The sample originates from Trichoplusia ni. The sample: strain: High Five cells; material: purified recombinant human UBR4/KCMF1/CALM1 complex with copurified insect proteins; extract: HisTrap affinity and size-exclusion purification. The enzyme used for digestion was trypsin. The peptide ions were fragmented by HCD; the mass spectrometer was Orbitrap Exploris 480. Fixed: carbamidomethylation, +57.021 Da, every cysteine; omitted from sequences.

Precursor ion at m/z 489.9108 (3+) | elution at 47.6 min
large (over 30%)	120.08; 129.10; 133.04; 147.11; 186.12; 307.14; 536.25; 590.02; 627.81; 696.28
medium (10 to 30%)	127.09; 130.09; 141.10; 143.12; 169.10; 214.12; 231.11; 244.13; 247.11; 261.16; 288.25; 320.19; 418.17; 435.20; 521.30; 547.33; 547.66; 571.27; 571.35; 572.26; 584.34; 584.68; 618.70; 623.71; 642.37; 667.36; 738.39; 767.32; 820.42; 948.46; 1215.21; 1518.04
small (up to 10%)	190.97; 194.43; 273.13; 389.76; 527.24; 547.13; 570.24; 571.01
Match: NVIRAFACTQCK, probability 0.99
Formula: C61H102N20O18S2 | Theoretical neutral mass: 1466.7122 Da | Error: -1.1 ppm | Explained intensity: 54% | Bonds covered: 8 of 11 | Protein match: Zinc finger protein 11-like isoform X1 (LOC113505528, A0A7E5WTC7) | Location: 496-507 | Observed mass: 1466.711 Da | Order not shown by the fragments: N1-V2, R4-F6
Fragment matches: 120.08 [F immonium] | 129.10 [y1-H2O] | 130.09 [y1-NH3] | 133.04 [C(cam) immonium] | 147.11 [y1] | 186.12 [a2] | 214.12 [b2] | 307.14 [y2] | 418.17 [y3-NH3] | 435.20 [y3] | 536.25 [y4] | 571.27 [y9^2] | 627.81 [y10^2] | 696.28 [y5] | 767.32 [y6]